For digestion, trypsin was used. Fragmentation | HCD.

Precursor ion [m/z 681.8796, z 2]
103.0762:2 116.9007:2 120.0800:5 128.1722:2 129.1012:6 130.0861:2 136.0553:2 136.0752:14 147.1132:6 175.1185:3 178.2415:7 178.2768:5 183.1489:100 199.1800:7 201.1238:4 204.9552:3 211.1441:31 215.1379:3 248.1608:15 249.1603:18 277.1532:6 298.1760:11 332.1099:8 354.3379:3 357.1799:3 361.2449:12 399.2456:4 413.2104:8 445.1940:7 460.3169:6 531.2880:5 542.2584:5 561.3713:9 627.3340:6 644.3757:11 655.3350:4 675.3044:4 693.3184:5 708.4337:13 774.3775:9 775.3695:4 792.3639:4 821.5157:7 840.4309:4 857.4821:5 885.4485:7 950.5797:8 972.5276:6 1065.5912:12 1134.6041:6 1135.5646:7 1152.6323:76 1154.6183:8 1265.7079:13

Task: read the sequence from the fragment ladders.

Taking the precursor at m/z 681.8796 with its charge of 2+, we get a neutral mass of 1361.745 Da.

y fragments, read from the C-terminus, starting with one water and one proton (19.018):
y1 147.1132: +128.0954 = K
y2 248.1608: +101.0476 = T
y3 361.2449: +113.0841 = L/I
y4 460.3169: +99.0720 = V
y5 561.3713: +101.0544 = T
y6 708.4337: +147.0624 = F
y7 821.5157: +113.0820 = L/I
y9 1065.5912: +244.0755 = possibly D + E, or M(+15.99) + P (order not shown)
y10 1152.6323: +87.0411 = S
y11 1265.7079: +113.0756 = L/I
Gap between the last y ion and the whole peptide (MH+): 97.04 = P

From a start of one proton (1.007), the b ions read from the N-terminal end:
b2 211.1441: +210.1368 = possibly L/I + P (order not shown)
b3 298.1760: +87.0319 = S
b4 413.2104: +115.0344 = D
b5 542.2584: +129.0480 = E
b6 655.3350: +113.0766 = L/I

Sequence matched: PISDELFTVLTK (theoretical mass 1361.744 Da). These steps cannot tell L from I.

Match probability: 99%
Fragment matches:
m/z 147.1132: y1 +K
m/z 248.1608: y2 +T
m/z 361.2449: y3 +L
m/z 460.3169: y4 +V
m/z 561.3713: y5 +T
m/z 708.4337: y6 +F
m/z 821.5157: y7 +L
m/z 950.5797: y8 +E
m/z 1065.5912: y9 +D
m/z 1152.6323: y10 +S
m/z 1265.7079: y11 +I
m/z 211.1441: b2 +PI
m/z 298.1760: b3 +S
m/z 413.2104: b4 +D
m/z 542.2584: b5 +E
m/z 655.3350: b6 +L
m/z 130.0861: y1-NH3
m/z 1134.6041: y10-H2O
m/z 885.4485: b8-H2O
m/z 183.1489: a2
m/z 201.1238: int IS
m/z 332.1099: int SDE
m/z 445.1940: int ISDE
m/z 120.0800: imm. F